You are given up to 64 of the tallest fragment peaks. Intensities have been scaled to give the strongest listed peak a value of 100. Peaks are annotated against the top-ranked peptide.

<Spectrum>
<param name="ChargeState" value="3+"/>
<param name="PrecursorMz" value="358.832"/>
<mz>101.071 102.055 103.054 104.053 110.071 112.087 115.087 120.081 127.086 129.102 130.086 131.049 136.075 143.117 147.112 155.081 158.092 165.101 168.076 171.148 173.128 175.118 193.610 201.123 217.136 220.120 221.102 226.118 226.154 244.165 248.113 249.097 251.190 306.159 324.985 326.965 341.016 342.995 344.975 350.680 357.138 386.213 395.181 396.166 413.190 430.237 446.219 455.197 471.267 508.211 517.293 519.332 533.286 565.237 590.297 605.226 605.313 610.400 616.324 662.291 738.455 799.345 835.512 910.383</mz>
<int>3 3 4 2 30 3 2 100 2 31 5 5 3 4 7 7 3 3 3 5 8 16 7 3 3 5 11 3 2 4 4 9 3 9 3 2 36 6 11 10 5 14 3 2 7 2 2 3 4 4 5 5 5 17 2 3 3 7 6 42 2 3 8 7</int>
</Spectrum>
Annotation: y1 (175.118) | y2 (306.159) | y4 (508.211) | y5 (565.237) | y6 (662.291) | y7 (799.345) | b3 (413.190) | y1-NH3 (158.092) | y8-NH3 (910.383) | y8-H2O²⁺ (455.197) | b3-H2O (395.181) | b3-NH3 (396.166) | PG-CO internal (127.086) | PG internal (155.081) | PGSD internal (357.138) | Imm-Q (101.071) | Imm-M (104.053) | Imm-H (110.071) | Imm-R-NH3 (112.087) | Imm-F (120.081)
Possible identities:
#1 FQHPGSDMR (confidence 99%)
Modified residues: none
Molecular formula: C45H67N15O14S
Backbone bonds with an ion: 6 of 8
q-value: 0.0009
From protein: Caveolae-associated protein 2 (CAVIN2, O95810)
Residues whose order the peaks leave open: F1-Q2, S6-D7

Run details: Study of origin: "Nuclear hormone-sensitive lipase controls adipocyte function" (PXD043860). Species of origin: Homo sapiens. The proteins were cleaved with trypsin. Acquisition instrument: Q Exactive. Processing: isotope clusters collapsed and converted to charge 1; other peaks left as measured.